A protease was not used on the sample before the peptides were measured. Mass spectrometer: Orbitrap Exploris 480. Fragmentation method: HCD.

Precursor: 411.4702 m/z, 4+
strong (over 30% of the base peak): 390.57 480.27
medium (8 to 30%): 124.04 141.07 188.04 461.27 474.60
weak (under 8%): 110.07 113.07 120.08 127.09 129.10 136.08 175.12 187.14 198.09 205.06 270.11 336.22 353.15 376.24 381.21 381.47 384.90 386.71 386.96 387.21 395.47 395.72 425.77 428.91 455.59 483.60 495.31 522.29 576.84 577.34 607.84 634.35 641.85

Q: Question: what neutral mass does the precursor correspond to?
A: 1641.852 Da, obtained as 4 × (m/z − 1.00728).

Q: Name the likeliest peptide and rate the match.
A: GM(ox)GPDYRVLVHRAR, confident

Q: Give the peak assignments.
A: y1 +R (175.12); y6++ (376.24); y7++ +V (425.77); y8+++ +R (336.22); y9+++ +Y (390.57); y10+++ +D (428.91); y11+++ +P (461.27); y12+++ +G (480.27); b2 +GM(ox) (205.06); y4-NH3 (522.29); y8-NH3++ (495.31); y9-NH3++ (576.84); y10-NH3++ (634.35); b2-CH4SO (141.07); b3-CH4SO (198.09); parent-CH4SO++++ (395.47); int(GPD) (270.11); Imm-H (110.07); Imm-Y (136.08); parent-CH4SO++++ isotope (395.72); y9-NH3++ isotope (577.34)